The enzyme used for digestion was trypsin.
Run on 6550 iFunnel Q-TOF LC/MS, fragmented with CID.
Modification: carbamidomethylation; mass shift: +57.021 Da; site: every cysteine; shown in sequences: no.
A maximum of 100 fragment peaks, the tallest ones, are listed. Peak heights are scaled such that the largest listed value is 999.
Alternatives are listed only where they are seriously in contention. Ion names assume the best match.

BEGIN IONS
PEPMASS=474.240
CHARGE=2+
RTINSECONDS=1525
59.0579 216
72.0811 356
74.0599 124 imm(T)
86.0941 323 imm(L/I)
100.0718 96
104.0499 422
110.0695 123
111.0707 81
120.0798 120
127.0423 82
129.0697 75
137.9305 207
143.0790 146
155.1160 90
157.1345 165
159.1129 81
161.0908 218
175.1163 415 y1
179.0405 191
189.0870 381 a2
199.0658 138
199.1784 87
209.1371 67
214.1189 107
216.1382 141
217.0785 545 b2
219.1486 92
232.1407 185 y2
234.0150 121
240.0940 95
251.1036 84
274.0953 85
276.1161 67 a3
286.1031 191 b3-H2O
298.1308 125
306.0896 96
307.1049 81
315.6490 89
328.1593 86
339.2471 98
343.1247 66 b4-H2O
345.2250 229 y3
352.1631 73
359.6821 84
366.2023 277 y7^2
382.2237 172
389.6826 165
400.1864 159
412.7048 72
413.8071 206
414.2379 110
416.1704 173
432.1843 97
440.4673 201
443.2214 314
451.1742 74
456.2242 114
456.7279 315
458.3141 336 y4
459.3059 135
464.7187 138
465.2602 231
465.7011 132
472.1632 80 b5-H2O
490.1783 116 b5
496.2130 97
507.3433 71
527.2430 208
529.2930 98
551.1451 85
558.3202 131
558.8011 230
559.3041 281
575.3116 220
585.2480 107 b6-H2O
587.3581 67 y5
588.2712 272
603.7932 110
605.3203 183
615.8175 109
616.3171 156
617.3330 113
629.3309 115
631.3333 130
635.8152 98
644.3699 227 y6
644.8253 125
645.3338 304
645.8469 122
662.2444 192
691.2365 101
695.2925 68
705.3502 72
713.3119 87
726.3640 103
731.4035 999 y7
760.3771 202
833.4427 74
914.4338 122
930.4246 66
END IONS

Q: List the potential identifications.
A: DTSGEILGR (prob. 90%)

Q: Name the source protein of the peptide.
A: Heat shock cognate protein 80 (L484_020213, W9RXY8, Morus notabilis), residues 162 to 170.

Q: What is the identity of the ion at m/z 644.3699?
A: That peak, m/z 644.3699, is y6: the last 6 residues (GEILGR), charge 1+.